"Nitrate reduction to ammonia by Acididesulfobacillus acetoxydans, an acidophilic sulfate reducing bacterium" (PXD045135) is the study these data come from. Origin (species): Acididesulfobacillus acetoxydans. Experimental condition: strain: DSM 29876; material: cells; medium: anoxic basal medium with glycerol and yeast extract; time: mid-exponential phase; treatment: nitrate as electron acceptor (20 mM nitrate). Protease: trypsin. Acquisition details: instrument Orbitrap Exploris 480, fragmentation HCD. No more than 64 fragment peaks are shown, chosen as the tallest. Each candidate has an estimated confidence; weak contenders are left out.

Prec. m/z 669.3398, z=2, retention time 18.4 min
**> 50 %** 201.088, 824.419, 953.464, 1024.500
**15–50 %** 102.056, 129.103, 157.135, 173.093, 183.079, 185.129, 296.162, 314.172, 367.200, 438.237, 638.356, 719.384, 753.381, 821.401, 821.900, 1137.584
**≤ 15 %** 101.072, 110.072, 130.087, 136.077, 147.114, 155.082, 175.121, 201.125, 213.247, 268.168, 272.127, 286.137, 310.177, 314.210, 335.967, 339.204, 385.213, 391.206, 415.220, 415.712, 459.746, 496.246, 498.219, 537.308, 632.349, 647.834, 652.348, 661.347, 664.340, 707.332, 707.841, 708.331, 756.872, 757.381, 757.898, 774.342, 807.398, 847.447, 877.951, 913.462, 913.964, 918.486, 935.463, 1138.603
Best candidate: EALAEADTVAGYK
Posterior probability: 0.99
Chemical formula: C58H92N14O22 | Calculated mass: 1336.6511 Da | Explained intensity: 69% | Bond coverage: 11 of 12 | Protein match: Cobalt-precorrin-3B C(17)-methyltransferase (DEACI_2577, A0A8S0XC25) | Residues: 7-19 | Order not fixed by the main ion series: E1-A2
Peak annotations:
147.114	y1
310.177	y2
367.200	y3
438.237	y4
537.308	y5
638.356	y6
753.381	y7
824.419	y8
953.464	y9
1024.500	y10
1137.584	y11
201.088	b2
314.172	b3
385.213	b4
129.103	y1-H2O
130.087	y1-NH3
807.398	y8-NH3
183.079	b2-H2O
296.162	b3-H2O
496.246	b5-H2O
102.056	a1
173.093	a2
157.135	internal-AL-CO
185.129	internal-AL
201.125	internal-TV
272.127	internal-AEA
136.077	imm Y
Further peaks fit a co-eluting peptide: NGRTETDGRPELSVEIAQSGQSGRK, 4+, precursor 668.84. Ions: y6 632.349, y7 719.384, b7 774.342, y8 847.447, y9 918.486